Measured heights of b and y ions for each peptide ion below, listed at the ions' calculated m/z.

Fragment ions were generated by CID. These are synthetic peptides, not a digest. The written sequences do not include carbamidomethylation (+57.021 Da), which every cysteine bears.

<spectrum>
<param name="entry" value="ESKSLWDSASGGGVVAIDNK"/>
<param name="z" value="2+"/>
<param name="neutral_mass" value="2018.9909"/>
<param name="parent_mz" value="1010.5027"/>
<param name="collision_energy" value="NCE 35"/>
<mz_values>376.183 432.209 489.267 545.293 546.254 560.304 587.807 645.320 659.372 681.320 730.854 731.372 738.360 758.441 766.373 794.902 815.462 822.915 838.418 846.399 872.484 880.429 902.465 929.505 933.431 937.450 945.981 1004.468 1016.537 1087.574 1091.500 1174.606 1205.543 1262.565 1289.633 1361.633 1460.702 1475.713 1531.739 1588.797 1644.823 1675.829 1759.850</mz_values>
<intensity_values>15.4 5.1 10.3 5.1 2.6 41.0 2.6 7.7 23.1 2.6 5.1 12.8 2.6 7.7 7.7 15.4 10.3 5.1 5.1 41.0 15.4 15.4 17.9 28.2 7.7 23.1 28.2 2.6 5.1 20.5 10.3 100.0 7.7 2.6 38.5 23.1 23.1 41.0 23.1 10.3 17.9 10.3 38.5</intensity_values>
<assignment>"y3" "b4" "y4" "b5" "b10(2+)" "y5" "y13(2+)" "y14(2+)" "y6" "b14(2+)" "b15(2+)" "b6" "y15(2+)" "y7" "b16(2+)" "y16(2+)" "y8" "b17(2+)" "y17(2+)" "b7" "y9" "b18(2+)" "y18(2+)" "y10" "b8" "b19(2+)" "y19(2+)" "b9" "y11" "y12" "b10" "y13" "b12" "b13" "y14" "b14" "b15" "y15" "b16" "y16" "b17" "y17" "b18"</assignment>
</spectrum>

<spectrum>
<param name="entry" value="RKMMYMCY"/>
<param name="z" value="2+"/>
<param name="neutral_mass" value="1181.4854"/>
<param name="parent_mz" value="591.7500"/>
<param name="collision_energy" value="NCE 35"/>
<mz_values>182.081 285.203 342.112 416.244 473.152 501.213 547.284 636.216 710.348 767.256 841.388 898.297 1001.419</mz_values>
<intensity_values>3.0 4.0 54.0 8.0 13.0 52.0 28.0 5.0 43.0 3.0 100.0 2.0 5.0</intensity_values>
<assignment>"y1" "b2" "y2" "b3" "y3" "b7(2+)" "b4" "y4" "b5" "y5" "b6" "y6" "b7"</assignment>
</spectrum>

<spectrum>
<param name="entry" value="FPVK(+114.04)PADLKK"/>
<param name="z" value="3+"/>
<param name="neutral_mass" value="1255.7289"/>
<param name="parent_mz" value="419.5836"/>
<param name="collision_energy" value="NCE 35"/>
<mz_values>147.113 194.650 245.128 275.208 293.671 336.208 342.197 344.197 377.716 388.292 435.229 457.277 491.771 503.319 506.811 555.338 555.819 574.356 586.335 671.409 869.452 982.536</mz_values>
<intensity_values>3.4 5.6 9.0 2.2 9.0 12.4 6.7 3.4 7.9 15.7 4.5 13.5 2.2 9.0 76.4 100.0 57.3 4.5 7.9 15.7 3.4 1.1</intensity_values>
<assignment>"y1" "y3(2+)" "b2" "y2" "b4(2+)" "y6(2+)" "b5(2+)" "b3" "b6(2+)" "y3" "b7(2+)" "y7(2+)" "b8(2+)" "y4" "y8(2+)" "y9(2+)" "b9(2+)" "y5" "b4" "y6" "b7" "b8"</assignment>
</spectrum>

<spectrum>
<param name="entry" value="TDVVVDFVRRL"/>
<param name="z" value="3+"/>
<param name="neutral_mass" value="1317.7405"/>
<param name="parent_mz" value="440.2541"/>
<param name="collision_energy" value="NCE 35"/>
<mz_values>217.082 316.150 345.724 403.238 415.219 452.772 502.306 551.840 609.354</mz_values>
<intensity_values>9.0 4.0 3.0 2.0 1.0 12.0 42.0 100.0 9.0</intensity_values>
<assignment>"b2" "b3" "y5(2+)" "y6(2+)" "b4" "y7(2+)" "y8(2+)" "y9(2+)" "y10(2+)"</assignment>
</spectrum>

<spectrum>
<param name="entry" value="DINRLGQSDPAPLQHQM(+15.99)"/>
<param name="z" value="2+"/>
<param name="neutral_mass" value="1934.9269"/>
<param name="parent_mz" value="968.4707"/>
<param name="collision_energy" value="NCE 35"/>
<mz_values>431.171 499.262 559.229 612.346 669.368 672.313 769.366 797.426 821.918 854.415 884.458 885.948 910.957 937.456 999.485 1052.483 1096.538 1139.515 1167.575 1324.595 1377.712 1437.679 1505.771 1642.830</mz_values>
<intensity_values>5.0 2.0 2.0 2.0 2.0 1.0 22.0 4.0 8.0 3.0 8.0 26.0 11.0 66.0 100.0 3.0 1.0 5.0 26.0 2.0 6.0 1.0 11.0 5.0</intensity_values>
<assignment>"y3" "b4" "y4" "b5" "b6" "y5" "y6" "b7" "b15(2+)" "y15(2+)" "b8" "b16(2+)" "y16(2+)" "y8" "b9" "y9" "b10" "y10" "b11" "y12" "b13" "y13" "b14" "b15"</assignment>
</spectrum>

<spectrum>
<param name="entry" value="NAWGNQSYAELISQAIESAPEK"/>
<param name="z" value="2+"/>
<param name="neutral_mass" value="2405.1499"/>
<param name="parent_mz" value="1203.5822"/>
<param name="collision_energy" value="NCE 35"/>
<mz_values>372.167 373.208 429.188 444.245 531.277 543.231 660.320 671.290 758.322 773.404 844.441 868.441 921.385 972.500 989.492 992.422 1018.003 1059.532 1111.042 1121.465 1146.561 1172.616 1234.549 1285.700 1347.633 1414.742 1434.665 1485.780 1562.723 1633.760 1648.843 1735.875 1746.845 1863.933 1875.887 1962.919 1977.976</mz_values>
<intensity_values>1.0 12.0 1.0 6.0 10.0 1.0 17.0 3.0 2.0 13.0 24.0 1.0 4.0 10.0 1.0 4.0 2.0 100.0 45.0 7.0 6.0 33.0 9.0 29.0 25.0 22.0 4.0 33.0 6.0 6.0 14.0 20.0 9.0 5.0 6.0 4.0 2.0</intensity_values>
<assignment>"b3" "y3" "b4" "y4" "y5" "b5" "y6" "b6" "b7" "y7" "y8" "y16(2+)" "b8" "y9" "y18(2+)" "b9" "y19(2+)" "y10" "y20(2+)" "b10" "y21(2+)" "y11" "b11" "y12" "b12" "y13" "b13" "y14" "b14" "b15" "y15" "y16" "b16" "y17" "b17" "b18" "y18"</assignment>
</spectrum>

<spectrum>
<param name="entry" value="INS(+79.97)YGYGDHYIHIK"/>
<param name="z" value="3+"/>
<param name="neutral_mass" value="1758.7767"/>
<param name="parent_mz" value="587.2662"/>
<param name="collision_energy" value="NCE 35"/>
<mz_values>199.132 228.134 260.197 395.133 397.256 405.735 463.248 491.759 510.340 544.198 558.196 573.291 601.801 615.217 625.729 673.403 682.271 683.333 750.801 766.832 778.281 807.343 810.462 823.854 835.302 950.329 982.510</mz_values>
<intensity_values>1.0 19.0 8.0 9.0 6.0 18.0 3.0 23.0 16.0 14.0 4.0 16.0 100.0 4.0 3.0 11.0 4.0 41.0 14.0 87.0 3.0 11.0 6.0 48.0 3.0 3.0 3.0</intensity_values>
<assignment>"y3(2+)" "b2" "y2" "b3" "y3" "y6(2+)" "y7(2+)" "y8(2+)" "y4" "b9(2+)" "b4" "y9(2+)" "y10(2+)" "b5" "b10(2+)" "y5" "b11(2+)" "y11(2+)" "b12(2+)" "y12(2+)" "b6" "b13(2+)" "y6" "y13(2+)" "b7" "b8" "y8"</assignment>
</spectrum>